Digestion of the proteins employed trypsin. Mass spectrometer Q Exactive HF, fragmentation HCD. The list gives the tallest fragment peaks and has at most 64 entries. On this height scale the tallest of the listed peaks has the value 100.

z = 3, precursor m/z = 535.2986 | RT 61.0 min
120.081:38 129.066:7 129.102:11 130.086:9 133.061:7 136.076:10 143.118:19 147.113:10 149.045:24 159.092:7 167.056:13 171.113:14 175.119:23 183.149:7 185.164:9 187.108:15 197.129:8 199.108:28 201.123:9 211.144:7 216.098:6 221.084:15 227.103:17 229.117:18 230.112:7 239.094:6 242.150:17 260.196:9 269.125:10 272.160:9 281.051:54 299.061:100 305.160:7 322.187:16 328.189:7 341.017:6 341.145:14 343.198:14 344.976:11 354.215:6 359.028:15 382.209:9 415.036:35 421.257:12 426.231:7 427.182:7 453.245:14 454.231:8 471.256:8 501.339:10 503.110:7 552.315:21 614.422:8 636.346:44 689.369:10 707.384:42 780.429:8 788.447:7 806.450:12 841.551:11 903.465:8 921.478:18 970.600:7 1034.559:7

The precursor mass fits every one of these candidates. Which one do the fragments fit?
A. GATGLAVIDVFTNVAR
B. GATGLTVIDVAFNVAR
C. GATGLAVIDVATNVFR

Choice C, GATGLAVIDVATNVFR.

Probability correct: 99%
Assignments:
| m/z | ion |
|---|---|
| 120.081 | imm. F |
| 129.066 | b2 |
| 175.119 | y1 |
| 230.112 | b3 |
| 242.150 | int(GLA) |
| 269.125 | b4-H2O |
| 272.160 | int(TGL) |
| 305.160 | y2-NH3 |
| 322.187 | y2 |
| 328.189 | int(VID) |
| 343.198 | int(ATGL) |
| 382.209 | b5-H2O |
| 421.257 | y3 |
| 453.245 | b6-H2O |
| 471.256 | b6 |
| 552.315 | b7-H2O |
| 636.346 | y5 |
| 689.369 | y6-H2O |
| 707.384 | y6 |
| 780.429 | b9-H2O |
| 788.447 | y7-H2O |
| 806.450 | y7 |
| 903.465 | y8-H2O |
| 921.478 | y8 |
| 1034.559 | y9 |